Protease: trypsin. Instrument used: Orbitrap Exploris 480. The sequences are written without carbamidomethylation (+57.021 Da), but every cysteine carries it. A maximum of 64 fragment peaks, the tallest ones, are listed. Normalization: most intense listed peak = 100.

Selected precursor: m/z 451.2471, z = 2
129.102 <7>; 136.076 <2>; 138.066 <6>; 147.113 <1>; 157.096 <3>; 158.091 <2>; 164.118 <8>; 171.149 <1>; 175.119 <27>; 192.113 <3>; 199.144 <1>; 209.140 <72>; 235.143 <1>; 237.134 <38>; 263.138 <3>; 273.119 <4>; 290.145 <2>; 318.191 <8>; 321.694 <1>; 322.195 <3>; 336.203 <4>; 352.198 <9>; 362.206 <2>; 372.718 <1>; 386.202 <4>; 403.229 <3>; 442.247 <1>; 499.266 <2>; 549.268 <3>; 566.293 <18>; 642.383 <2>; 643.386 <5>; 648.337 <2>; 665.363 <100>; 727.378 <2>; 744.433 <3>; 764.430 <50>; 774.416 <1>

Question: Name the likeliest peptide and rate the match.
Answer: {"HVVYLDR": "almost certain"}

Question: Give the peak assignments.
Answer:
136.08,immonium Y
158.09,y1-NH3
171.15,internal-VV-CO
175.12,y1
199.14,internal-VV
209.14,a2
235.14,internal-VY-CO
237.13,b2
263.14,internal-VY
273.12,y2-NH3
290.15,y2
318.19,b3-H2O
336.20,b3
362.21,internal-VVY
386.20,y3-NH3
403.23,y3
442.25,precursor-H2O(2+)
499.27,b4
549.27,y4-NH3
566.29,y4
648.34,y5-NH3
665.36,y5
727.38,b6
764.43,y6

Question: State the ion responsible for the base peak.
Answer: m/z 665.363, ion y5, the last 5 residues (VYLDR), charge 1+.

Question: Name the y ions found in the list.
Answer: y1, y2, y3, y4, y5 and y6.

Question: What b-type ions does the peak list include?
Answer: b2, b3, b4 and b6.